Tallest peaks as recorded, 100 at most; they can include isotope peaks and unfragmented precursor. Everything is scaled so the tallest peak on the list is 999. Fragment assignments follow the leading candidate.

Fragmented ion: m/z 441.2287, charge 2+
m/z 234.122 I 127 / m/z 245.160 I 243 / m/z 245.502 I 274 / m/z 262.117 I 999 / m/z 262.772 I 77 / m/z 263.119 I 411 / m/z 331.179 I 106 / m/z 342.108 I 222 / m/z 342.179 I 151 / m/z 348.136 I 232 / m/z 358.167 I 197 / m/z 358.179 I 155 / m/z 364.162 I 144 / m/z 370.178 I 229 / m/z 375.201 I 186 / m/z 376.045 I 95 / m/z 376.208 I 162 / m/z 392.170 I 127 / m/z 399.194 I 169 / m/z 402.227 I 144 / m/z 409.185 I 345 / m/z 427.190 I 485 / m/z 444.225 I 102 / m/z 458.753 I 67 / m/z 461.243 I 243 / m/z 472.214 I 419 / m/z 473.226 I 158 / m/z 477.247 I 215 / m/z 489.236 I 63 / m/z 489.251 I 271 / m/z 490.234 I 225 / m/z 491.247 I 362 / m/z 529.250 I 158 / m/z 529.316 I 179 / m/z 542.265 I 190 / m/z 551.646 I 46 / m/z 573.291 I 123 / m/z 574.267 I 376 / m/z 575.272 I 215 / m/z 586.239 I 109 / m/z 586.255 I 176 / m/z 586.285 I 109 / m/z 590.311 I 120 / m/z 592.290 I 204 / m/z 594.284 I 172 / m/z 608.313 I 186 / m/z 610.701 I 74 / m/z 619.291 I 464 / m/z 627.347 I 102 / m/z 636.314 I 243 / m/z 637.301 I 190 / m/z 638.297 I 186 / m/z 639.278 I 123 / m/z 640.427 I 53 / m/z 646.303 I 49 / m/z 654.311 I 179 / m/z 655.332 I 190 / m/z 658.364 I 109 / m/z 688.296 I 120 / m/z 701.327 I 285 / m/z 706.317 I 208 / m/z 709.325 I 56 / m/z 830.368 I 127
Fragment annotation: 234.122 = a2 | 262.117 = b2 | 263.119 = b2 13C | 342.179 = internal NLN | 358.179 = b3-NH3 | 375.201 = b3 | 472.214 = b4-NH3 | 489.251 = b4 | 490.234 = y4-NH3 | 619.291 = b5-NH3 | 636.314 = b5
Proposed sequence: FNLNFNL
Certainty: 85%
Not ruled out: none found
Chemical formula: C42H60N10O11
Theoretical neutral mass: 880.4443 Da
Mass error: -1.6 ppm
Intensity explained: 29%
Backbone bonds with an ion: 4 of 6
From protein: YceI-like domain-containing protein (SAMN05444388_101123, A0A1M5FVS6)
Location: 183-189
Observed mass: 880.443 Da
Order not shown by the fragments: F1-N2, N6-L7

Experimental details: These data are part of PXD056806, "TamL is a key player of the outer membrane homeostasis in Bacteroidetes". The sample material stems from Flavobacterium johnsoniae. The sample: medium: CYE medium. The protease here was trypsin. Which instrument? timsTOF Pro.